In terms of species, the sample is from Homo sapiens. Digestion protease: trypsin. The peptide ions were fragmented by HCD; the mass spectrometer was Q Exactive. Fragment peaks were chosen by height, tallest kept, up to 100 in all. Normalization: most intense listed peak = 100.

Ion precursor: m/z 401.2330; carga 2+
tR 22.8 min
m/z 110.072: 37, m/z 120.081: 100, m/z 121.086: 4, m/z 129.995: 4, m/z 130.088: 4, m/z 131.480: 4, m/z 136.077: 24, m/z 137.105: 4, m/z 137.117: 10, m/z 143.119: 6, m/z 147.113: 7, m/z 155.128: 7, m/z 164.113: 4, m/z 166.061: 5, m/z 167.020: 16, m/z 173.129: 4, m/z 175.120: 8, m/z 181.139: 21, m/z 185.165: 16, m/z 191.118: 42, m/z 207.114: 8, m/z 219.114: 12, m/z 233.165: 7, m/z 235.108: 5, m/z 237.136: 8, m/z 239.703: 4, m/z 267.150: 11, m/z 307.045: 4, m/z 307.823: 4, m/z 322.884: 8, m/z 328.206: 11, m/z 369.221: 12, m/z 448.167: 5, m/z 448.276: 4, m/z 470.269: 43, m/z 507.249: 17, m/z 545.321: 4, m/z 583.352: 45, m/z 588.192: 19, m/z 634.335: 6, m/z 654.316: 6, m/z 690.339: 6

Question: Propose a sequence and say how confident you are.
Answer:
  AFITSTR(+6), 0.95

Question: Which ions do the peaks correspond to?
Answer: 120.081 [F immonium]; 121.086 [F immonium iso1]; 164.113 [y1-NH3]; 181.139 [y1]; 191.118 [a2]; 219.114 [b2]; 369.221 [y3]; 470.269 [y4]; 583.352 [y5]